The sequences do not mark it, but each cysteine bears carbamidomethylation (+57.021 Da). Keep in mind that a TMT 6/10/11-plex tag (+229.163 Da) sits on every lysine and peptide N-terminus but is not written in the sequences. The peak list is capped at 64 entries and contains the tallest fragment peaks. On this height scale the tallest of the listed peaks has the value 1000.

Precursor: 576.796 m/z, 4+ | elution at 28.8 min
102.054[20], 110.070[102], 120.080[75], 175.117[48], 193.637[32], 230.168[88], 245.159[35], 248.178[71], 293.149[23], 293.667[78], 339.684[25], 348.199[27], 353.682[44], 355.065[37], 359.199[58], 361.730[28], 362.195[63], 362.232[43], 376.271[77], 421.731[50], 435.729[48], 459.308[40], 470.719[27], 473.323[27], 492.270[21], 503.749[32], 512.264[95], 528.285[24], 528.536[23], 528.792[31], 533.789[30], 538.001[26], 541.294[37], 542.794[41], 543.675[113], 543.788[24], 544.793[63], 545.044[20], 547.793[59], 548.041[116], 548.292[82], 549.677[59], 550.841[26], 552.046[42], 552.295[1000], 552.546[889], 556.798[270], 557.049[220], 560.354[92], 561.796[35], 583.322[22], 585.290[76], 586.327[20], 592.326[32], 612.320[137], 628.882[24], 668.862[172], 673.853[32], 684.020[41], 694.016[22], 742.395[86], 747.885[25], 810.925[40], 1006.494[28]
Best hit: RMS[Phospho]HFLTVPANRPESPR 99%
Modified residues: phosphorylation on S3; Molecular formula: C94[13C]4H160N30[15N]O29PS; Monoisotopic mass: 2303.1561 Da; Matched intensity: 62%; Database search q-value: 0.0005; Protein's organism: Danio rerio; Stretches of unproven order: M2-S3, P9-R12, P13-E14, S15-P16
Peak annotations: {"102.054": "Imm-E", "110.070": "Imm-H", "120.080": "Imm-F", "175.117": "y1", "193.637": "b1^2", "230.168": "cleaved tag", "293.149": "y5^2", "293.667": "b3-H3PO4^2", "359.199": "y3", "362.195": "b4-H3PO4^2", "435.729": "b5-H3PO4^2", "492.270": "b6-H3PO4^2", "503.749": "y9-NH3^2", "512.264": "y9^2", "542.794": "b7-H3PO4^2", "552.295": "precursor-H3PO4^4", "552.546": "precursor-H3PO4^4 iso1", "561.796": "y10^2", "585.290": "y5", "586.327": "b3-H3PO4", "592.326": "b8-H3PO4^2", "612.320": "y11^2", "668.862": "y12^2", "742.395": "y13^2", "810.925": "y14^2", "1006.494": "y9-NH3"}

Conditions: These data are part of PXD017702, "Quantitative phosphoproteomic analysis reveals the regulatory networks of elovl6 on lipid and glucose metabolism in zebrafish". The biological material was derived from Danio rerio. Sample conditions: material: liver; extract: IMAC phosphopeptide enrichment; tmt mix: wild type and elovl6 knockout livers. The proteins underwent trypsin digestion. Spectra from Q Exactive Plus, fragmentation method HCD.